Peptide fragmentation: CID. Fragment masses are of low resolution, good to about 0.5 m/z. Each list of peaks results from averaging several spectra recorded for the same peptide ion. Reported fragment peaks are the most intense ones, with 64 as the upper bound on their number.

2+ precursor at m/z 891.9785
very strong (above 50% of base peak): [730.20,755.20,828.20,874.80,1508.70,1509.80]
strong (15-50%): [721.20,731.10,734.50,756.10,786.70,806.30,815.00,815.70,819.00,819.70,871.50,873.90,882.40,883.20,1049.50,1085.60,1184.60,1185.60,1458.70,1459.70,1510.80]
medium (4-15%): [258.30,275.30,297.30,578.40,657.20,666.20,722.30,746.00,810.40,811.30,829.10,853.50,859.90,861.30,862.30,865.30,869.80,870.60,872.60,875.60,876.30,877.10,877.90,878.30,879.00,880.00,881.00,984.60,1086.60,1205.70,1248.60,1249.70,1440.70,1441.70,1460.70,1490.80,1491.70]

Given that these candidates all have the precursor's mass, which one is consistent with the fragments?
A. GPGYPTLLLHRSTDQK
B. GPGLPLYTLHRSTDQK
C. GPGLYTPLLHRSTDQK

B, peptide GPGLPLYTLHRSTDQK. The counts of b and y ions that match are 12 for A, 16 for B and 14 for C.

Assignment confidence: 0.99
Assignments:
275.30  y2
297.30  a4
578.40  y5
730.20  y12 2+
734.50  y6
755.20  b14 2+
786.70  y13 2+
815.00  y14 2+
819.00  b15 2+
853.50  y7-H2O
871.50  y7
872.60  y7 isotope
883.20  p-H2O 2+
984.60  y8
1049.50  b10
1085.60  y9
1086.60  y9 isotope
1205.70  b11
1248.60  y10
1249.70  y10 isotope
1440.70  y12-H2O
1441.70  y12-NH3
1458.70  y12
1459.70  y12 isotope
1490.80  b14-H2O
1508.70  b14
1509.80  b14 isotope